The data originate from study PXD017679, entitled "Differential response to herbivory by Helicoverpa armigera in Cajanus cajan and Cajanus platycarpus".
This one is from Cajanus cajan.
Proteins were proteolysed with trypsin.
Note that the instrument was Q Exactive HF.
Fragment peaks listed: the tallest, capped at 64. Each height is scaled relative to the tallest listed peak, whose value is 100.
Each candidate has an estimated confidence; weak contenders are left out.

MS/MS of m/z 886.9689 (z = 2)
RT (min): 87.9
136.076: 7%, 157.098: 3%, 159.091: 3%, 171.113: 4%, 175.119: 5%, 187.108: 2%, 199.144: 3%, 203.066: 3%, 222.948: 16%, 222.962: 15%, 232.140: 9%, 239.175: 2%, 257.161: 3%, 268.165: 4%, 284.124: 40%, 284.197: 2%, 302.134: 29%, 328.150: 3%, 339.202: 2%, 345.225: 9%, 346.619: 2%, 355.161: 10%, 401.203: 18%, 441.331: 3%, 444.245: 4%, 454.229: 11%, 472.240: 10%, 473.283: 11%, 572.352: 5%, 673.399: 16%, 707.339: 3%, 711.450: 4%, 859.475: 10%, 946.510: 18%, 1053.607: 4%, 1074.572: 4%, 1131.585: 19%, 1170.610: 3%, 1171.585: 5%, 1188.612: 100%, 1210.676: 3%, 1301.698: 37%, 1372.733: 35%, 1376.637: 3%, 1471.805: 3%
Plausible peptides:
  DSVVALGGQSWTVQLGR (99%)
PTMs: none | Calculated monoisotopic mass: 1771.9217 Da | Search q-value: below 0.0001 | Organism: Cajanus cajan | Order not fixed by the main ion series: D1-S2
Peak annotations: y1 (175.119) | y2 (232.140) | y3 (345.225) | y4 (473.283) | y5 (572.352) | y6 (673.399) | y7 (859.475) | y8 (946.510) | y9 (1074.572) | y10 (1131.585) | y11 (1188.612) | y12 (1301.698) | y13 (1372.733) | y14 (1471.805) | b2 (203.066) | b3 (302.134) | b4 (401.203) | b5 (472.240) | y11-H2O (1170.610) | y11-NH3 (1171.585) | b3-H2O (284.124) | b5-H2O (454.229) | a5 (444.245) | internal VA (171.113) | internal SV (187.108) | internal VV (199.144) | internal VAL (284.197) | imm. W (159.091)